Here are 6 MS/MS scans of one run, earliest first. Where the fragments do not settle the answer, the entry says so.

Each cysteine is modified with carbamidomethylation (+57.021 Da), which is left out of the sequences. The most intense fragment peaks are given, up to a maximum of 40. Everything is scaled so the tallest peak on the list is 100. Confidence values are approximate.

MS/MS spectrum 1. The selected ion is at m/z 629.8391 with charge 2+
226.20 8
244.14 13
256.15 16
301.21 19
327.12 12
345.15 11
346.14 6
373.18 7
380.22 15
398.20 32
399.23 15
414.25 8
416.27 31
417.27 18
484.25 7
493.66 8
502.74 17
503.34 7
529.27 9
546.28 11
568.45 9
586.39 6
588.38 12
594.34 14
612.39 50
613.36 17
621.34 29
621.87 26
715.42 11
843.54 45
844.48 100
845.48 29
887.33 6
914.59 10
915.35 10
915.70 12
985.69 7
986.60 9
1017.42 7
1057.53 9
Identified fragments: 345.15 y3 +VAR | 416.27 y4 +A | 594.34 y13++ | 414.25 b5 | 586.39 b7 +AT | 843.54 b10 +AGE | 914.59 b11 +A | 327.12 y3-H2O | 398.20 y4-H2O | 568.45 b7-H2O | 244.14 a3 | 985.69 a12
Assignment: ATVAAATAGEAVAR
How sure: 40%
Not ruled out: something else [60%]

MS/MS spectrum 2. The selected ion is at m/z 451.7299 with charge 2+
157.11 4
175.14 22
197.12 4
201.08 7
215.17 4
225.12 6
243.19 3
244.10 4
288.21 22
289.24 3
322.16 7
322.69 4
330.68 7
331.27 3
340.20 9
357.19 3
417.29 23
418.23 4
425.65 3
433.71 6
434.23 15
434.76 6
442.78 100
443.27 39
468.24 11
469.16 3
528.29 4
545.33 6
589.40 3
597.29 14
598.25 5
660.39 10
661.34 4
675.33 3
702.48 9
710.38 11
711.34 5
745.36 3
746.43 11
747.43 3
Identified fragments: 175.14 y1 +R | 288.21 y2 +L | 417.29 y3 +E | 675.33 y5 +EE | 357.19 b3 +QVE | 157.11 y1-H2O | 528.29 y4-H2O | 340.20 b3-NH3 | 468.24 b4-H2O | 597.29 b5-H2O | 710.38 b6-H2O | 442.78 precursor-H2O++ | 418.23 y3 isotope
Assignment: QVEEELR
How sure: 85%
Not ruled out: something else [15%]
Modified residues: none | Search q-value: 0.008

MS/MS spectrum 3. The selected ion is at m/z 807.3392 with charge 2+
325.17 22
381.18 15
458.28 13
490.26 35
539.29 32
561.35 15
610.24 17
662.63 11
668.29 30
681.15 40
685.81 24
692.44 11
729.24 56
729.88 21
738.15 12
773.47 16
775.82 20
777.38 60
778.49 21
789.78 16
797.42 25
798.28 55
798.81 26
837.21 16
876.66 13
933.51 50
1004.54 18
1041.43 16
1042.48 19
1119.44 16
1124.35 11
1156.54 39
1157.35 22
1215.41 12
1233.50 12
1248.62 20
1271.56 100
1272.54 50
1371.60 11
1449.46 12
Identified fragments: 381.18 y3 +YAK | 539.29 y5 +GT | 668.29 y6 +E | 797.42 y7 +E | 1041.43 y9 +DE | 1156.54 y10 +D | 1271.56 y11 +D | 685.81 y12++ +V | 729.24 y13++ +S | 458.28 b5 | 1233.50 b12 | 325.17 b4-H2O | 1215.41 b12-H2O | 798.28 precursor-H2O++ | 1157.35 y10 isotope | 1272.54 y11 isotope
Assignment: GVSVDDDEEEGTYAK
How sure: 99%
Modified residues: none | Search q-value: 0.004

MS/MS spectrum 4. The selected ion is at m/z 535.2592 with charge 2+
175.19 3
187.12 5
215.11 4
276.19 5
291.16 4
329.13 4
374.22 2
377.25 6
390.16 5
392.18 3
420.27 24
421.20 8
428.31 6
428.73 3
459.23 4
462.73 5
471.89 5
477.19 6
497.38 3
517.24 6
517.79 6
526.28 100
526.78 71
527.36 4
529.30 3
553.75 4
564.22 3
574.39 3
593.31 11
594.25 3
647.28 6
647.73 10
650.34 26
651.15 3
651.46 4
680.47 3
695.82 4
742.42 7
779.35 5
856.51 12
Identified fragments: nothing assigned
Assignment: unknown

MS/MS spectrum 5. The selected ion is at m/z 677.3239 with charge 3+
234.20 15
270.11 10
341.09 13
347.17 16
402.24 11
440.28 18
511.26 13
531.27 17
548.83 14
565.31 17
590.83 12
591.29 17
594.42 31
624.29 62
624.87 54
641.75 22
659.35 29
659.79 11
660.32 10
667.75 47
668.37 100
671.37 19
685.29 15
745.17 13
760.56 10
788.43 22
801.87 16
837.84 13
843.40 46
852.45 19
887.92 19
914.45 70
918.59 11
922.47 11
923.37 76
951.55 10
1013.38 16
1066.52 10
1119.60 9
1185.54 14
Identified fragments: nothing assigned
Assignment: no peptide assigned

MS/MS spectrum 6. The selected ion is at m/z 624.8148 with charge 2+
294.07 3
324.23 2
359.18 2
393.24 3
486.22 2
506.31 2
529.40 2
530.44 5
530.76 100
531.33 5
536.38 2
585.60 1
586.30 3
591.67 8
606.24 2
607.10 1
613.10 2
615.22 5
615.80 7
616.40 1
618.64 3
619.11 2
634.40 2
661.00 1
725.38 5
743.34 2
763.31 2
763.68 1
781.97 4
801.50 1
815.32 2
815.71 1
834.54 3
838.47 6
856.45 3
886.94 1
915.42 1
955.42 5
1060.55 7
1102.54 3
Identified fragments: nothing assigned
Assignment: none found

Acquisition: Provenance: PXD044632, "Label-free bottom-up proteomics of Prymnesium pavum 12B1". The analysed material came from Prymnesium parvum. Experimental condition: strain: 12B1; material: lyophilized cell pellet; extract: tryptic peptides (urea/SDS lysate). Enzyme used for proteolysis: trypsin. For these measurements the instrument was Orbitrap Fusion and fragmentation was done by CID. Fragments were measured at unit resolution, so match them within 0.5 m/z.